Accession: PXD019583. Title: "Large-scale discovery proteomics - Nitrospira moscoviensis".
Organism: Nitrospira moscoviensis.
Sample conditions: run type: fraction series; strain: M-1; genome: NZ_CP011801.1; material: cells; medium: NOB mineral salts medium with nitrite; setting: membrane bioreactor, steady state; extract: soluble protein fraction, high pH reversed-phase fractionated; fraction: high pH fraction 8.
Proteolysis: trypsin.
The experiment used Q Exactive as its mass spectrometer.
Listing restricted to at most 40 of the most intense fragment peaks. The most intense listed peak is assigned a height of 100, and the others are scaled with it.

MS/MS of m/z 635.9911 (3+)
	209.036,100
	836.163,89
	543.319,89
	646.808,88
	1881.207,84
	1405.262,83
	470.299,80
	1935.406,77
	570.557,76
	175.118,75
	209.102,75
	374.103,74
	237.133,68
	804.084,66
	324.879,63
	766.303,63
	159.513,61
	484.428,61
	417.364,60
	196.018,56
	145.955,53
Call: HASLRVDTPEDAAPVAEK 60%
Annotation:
	209.036,100 "?"
	836.163,89 "?"
	543.319,89 "y5"
	646.808,88 "b12++"
	1881.207,84 "?"
	1405.262,83 "?"
	470.299,80 "?"
	1935.406,77 "?"
	570.557,76 "?"
	175.118,75 "?"
	209.102,75 "b2"
	374.103,74 "?"
	237.133,68 "?"
	804.084,66 "?"
	324.879,63 "?"
	766.303,63 "?"
	159.513,61 "?"
	484.428,61 "?"
	417.364,60 "?"
	196.018,56 "?"
	145.955,53 "?"